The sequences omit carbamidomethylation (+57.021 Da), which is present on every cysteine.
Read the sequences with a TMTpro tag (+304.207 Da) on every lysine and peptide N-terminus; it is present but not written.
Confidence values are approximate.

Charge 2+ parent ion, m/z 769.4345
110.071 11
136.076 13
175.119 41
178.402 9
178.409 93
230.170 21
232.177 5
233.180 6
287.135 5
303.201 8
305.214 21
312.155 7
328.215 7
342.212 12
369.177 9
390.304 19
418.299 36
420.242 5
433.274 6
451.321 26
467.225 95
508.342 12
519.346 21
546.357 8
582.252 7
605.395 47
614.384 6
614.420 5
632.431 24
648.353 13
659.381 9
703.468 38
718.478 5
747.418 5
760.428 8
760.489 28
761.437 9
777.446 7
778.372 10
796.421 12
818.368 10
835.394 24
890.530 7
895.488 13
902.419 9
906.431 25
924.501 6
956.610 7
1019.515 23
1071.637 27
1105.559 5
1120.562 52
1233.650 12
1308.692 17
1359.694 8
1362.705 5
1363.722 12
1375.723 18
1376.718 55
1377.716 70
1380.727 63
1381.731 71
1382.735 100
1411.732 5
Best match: LTLAGPVDYER [near certain, 99%]
Theoretical neutral mass: 1536.8472 Da
Mass error: +4.7 ppm
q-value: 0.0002
Residues the ladder does not order: P6-V7, Y9-E10
Labelled peaks: 175.119 y1, 467.225 y3, 582.252 y4, 778.372 y6, 835.394 y7, 906.431 y8, 1019.515 y9, 1120.562 y10, 418.299 b1, 519.346 b2, 632.431 b3, 703.468 b4, 760.489 b5, 956.610 b7, 1071.637 b8, 287.135 y2-NH3, 818.368 y7-NH3, 614.420 b3-H2O, 390.304 a1, 760.428 prec-H2O++, 312.155 int(PVD), 369.177 int(GPVD), 136.076 immonium Y, 305.214 cleaved tag

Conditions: The sample material stems from Homo sapiens. Protease: trypsin. The measurements used Orbitrap Fusion Lumos as the mass spectrometer and HCD for fragmentation.